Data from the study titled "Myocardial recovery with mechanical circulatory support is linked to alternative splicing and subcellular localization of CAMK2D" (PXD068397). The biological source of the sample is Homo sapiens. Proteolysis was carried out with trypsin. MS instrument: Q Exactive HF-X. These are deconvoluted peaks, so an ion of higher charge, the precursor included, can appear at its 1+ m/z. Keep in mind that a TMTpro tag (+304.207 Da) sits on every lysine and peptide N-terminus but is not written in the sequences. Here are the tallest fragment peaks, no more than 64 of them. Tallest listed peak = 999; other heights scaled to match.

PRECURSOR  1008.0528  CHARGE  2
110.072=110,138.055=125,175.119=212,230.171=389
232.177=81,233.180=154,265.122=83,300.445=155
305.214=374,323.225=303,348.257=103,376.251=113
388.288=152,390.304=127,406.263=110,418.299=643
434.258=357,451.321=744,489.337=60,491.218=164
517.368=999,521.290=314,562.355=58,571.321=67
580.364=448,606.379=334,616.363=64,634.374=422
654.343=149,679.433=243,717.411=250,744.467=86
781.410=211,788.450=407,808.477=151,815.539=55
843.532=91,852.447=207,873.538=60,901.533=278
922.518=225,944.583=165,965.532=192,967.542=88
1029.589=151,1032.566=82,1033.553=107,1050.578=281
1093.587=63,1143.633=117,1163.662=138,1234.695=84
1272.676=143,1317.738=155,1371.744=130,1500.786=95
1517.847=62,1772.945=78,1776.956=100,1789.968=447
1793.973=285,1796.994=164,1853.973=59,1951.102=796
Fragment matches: 451.321 y1, 580.364 y2, 679.433 y3, 808.477 y4, 922.518 y5, 1050.578 y6, 1163.662 y7, 1234.695 y8, 434.258 b1, 521.290 b2, 634.374 b3, 781.410 b4, 852.447 b5, 965.532 b6, 1093.587 b7, 562.355 y2-H2O, 1032.566 y6-H2O, 1033.553 y6-NH3, 1317.738 y9-CH4SO, 1517.847 y11-CH4SO, 616.363 b3-H2O, 717.411 b4-CH4SO, 788.450 b5-CH4SO, 901.533 b6-CH4SO, 1029.589 b7-CH4SO, 1143.633 b8-CH4SO, 1272.676 b9-CH4SO, 1371.744 b10-CH4SO, 1500.786 b11-CH4SO, 406.263 a1, 606.379 a3, 305.214 whole tag
Interpretation: Q[Deamidated]SIM[Oxidation]AIQNEVEK (very high, 99%)
Calculated monoisotopic mass: 2014.0902 Da | Precursor mass error: +0.4 ppm | Backbone bonds with an ion: 11 of 11 | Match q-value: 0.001 | Neutral mass: 2014.091 Da | Order not shown by the fragments: none